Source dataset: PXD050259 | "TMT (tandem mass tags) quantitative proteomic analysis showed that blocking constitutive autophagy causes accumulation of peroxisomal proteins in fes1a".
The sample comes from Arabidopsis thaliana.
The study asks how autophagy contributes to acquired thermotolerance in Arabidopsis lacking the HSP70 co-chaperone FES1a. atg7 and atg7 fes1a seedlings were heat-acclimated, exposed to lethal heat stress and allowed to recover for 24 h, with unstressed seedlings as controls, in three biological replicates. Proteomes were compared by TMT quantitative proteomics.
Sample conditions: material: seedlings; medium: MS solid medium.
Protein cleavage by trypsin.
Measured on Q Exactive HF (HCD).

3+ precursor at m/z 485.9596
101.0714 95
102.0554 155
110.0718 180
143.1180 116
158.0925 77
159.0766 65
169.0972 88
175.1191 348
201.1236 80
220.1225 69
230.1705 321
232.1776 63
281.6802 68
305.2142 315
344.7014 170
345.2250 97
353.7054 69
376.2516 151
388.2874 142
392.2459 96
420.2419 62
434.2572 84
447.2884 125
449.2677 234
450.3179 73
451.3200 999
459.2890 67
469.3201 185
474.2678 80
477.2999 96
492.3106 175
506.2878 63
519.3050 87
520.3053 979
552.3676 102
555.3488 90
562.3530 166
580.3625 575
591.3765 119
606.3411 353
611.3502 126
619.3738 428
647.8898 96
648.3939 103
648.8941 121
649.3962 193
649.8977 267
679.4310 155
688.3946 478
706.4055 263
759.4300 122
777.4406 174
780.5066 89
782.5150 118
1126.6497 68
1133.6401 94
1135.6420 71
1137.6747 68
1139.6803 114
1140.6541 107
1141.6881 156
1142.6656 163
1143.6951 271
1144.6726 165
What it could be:
- [TMTpro]-SGAVSAVEK[TMTpro], 99%
Precursor error: -1.4 ppm
Cleavages seen: 8 of 8
Observed mass: 1454.857 Da
Residues the ladder does not order: none
Peaks accounted for: 102.0554 is immonium E; 159.0766 is SA internal; 281.6802 is y2-H2O++; 305.2142 is whole tag; 392.2459 is b1; 449.2677 is b2; 451.3200 is y1; 492.3106 is a3; 520.3053 is b3; 562.3530 is y2-H2O; 580.3625 is y2; 591.3765 is a4; 619.3738 is b4; 679.4310 is y3; 688.3946 is b5-H2O; 706.4055 is b5; 759.4300 is b6-H2O; 777.4406 is b6